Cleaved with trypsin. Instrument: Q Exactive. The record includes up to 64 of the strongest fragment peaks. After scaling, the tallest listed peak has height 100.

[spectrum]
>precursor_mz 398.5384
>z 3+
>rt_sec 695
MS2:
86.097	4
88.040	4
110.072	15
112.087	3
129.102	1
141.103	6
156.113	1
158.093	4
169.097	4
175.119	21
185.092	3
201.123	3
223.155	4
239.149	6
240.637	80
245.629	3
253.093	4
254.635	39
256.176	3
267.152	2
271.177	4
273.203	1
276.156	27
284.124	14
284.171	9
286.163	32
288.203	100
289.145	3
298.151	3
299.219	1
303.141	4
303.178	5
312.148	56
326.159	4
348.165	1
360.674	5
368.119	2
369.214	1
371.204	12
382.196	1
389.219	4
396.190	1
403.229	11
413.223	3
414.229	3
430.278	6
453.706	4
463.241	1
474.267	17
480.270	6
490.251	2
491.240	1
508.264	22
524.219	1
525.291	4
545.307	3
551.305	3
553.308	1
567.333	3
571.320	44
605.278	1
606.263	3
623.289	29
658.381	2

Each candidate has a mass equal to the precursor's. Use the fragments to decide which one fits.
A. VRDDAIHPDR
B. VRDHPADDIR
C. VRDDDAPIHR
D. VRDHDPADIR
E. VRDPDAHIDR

D; VRDHDPADIR. The counts of b and y ions that match are 3 for A, 9 for B, 3 for C, 15 for D and 5 for E.

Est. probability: 99%
Peak assignments:
86.097 imm L/I
88.040 imm D
110.072 imm H
112.087 imm R-NH3
141.103 internal-PA-CO
158.093 y1-NH3
169.097 internal-PA
175.119 y1
239.149 b2-NH3
245.629 b4-H2O++
253.093 internal-DH
254.635 b4++
256.176 b2
271.177 y2-NH3
284.124 internal-DPA
286.163 y5++
288.203 y2
303.141 b5-H2O++
312.148 b5++
360.674 b6++
368.119 internal-DHD
371.204 b3
396.190 b7++
403.229 y3
453.706 b8++
474.267 y4
480.270 a4
490.251 b4-H2O
491.240 b4-NH3
508.264 b4
524.219 internal-RDHD
553.308 y5-H2O
571.320 y5
605.278 b5-H2O
606.263 b5-NH3
623.289 b5